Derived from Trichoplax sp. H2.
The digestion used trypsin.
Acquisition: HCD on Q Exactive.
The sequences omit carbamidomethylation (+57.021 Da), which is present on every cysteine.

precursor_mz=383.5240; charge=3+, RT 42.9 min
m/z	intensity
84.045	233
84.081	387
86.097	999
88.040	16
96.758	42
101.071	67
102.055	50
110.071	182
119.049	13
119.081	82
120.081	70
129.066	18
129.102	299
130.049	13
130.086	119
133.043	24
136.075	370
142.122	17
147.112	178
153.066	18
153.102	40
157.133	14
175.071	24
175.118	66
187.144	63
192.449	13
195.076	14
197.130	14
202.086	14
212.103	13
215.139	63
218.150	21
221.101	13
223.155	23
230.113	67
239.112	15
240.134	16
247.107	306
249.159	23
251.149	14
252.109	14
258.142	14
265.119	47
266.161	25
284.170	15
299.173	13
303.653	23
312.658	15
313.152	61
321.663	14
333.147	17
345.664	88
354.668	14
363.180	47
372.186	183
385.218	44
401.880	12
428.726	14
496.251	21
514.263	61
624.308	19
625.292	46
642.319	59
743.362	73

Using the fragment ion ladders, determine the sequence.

The precursor appears at m/z 383.5240 with charge 3+; its neutral mass is 1147.550 Da.

y series, read from the C-terminus, beginning at water plus a proton (19.018):
y1 147.112: +128.094 = K
y2 284.170: +137.058 = H
y3 385.218: +101.048 = T
y4 514.263: +129.045 = E
y5 642.319: +128.056 = Q
y6 743.362: +101.043 = T
Remaining mass between the last y ion and MH+: 405.20 = a gap, not read here

Result: [405.20 Da]TQETHK, incomplete where a mass is shown.

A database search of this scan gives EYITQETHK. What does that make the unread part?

The gap of 405.20 is EYI, calculated 405.190.
The peptide's calculated mass is 1147.551 Da.

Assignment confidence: high
Assignments:
- 147.11: y1
- 284.17: y2
- 385.22: y3
- 514.26: y4
- 642.32: y5
- 321.66: y5^2
- 743.36: y6
- 372.19: y6^2
- 428.73: y7^2
- 129.10: y1-H2O
- 130.09: y1-NH3
- 266.16: y2-H2O
- 496.25: y4-H2O
- 624.31: y5-H2O
- 625.29: y5-NH3
- 312.66: y5-H2O^2
- 313.15: y5-NH3^2
- 363.18: y6-H2O^2
- 102.06: a1
- 265.12: a2
- 187.14: int IT-CO
- 197.13: int IT-H2O
- 212.10: int TQ-H2O
- 215.14: int IT
- 221.10: int TH-H2O
- 230.11: int TQ
- 239.11: int TH
- 84.05: immonium E-H2O
- 84.08: immonium K-NH3
- 86.10: immonium L/I
- 101.07: immonium Q
- 110.07: immonium H
- 136.08: immonium Y